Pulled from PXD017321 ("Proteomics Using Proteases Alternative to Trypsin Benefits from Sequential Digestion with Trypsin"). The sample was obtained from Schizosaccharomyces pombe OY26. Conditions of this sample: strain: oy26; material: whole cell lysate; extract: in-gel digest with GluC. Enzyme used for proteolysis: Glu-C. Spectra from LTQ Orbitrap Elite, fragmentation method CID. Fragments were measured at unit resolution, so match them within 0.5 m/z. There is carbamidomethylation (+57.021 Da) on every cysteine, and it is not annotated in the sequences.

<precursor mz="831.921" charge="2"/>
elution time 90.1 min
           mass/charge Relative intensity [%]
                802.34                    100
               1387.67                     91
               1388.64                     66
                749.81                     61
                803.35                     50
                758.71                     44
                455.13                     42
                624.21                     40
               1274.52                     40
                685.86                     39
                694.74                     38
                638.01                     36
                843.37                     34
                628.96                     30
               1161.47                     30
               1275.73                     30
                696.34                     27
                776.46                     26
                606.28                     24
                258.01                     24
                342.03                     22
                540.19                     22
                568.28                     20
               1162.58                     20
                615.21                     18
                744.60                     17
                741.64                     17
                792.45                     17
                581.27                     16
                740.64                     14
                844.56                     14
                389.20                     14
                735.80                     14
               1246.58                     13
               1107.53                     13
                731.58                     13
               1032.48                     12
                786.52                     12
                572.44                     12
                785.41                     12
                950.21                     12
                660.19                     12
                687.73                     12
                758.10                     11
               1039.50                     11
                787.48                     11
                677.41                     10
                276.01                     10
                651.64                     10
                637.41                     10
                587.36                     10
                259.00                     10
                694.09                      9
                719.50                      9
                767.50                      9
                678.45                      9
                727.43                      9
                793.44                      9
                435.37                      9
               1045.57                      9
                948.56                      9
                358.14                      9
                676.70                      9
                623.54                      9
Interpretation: TNGIHTPVPDELLQE - 0.99
Modified residues: none; Elemental formula: C72H115N19O26; Monoisotopic mass: 1661.8261 Da; Bonds covered: 6 of 14; Neutral mass: 1661.827 Da; Residues whose order the peaks leave open: T1-T6, P7-V8, P9-D10, Q14-E15
Peak assignments: 258.01 is y2-18; 276.01 is y2; 358.14 is a4; 389.20 is y3; 606.28 is b6-18; 624.21 is b6; 638.01 is b12^2; 802.34 is b8-18; 803.35 is b8-18 M+1; 843.37 is y7; 844.56 is y7 M+1; 1032.48 is b10; 1039.50 is y9; 1161.47 is b11; 1162.58 is b11 M+1; 1246.58 is a12; 1274.52 is b12; 1387.67 is b13; 1388.64 is b13 M+1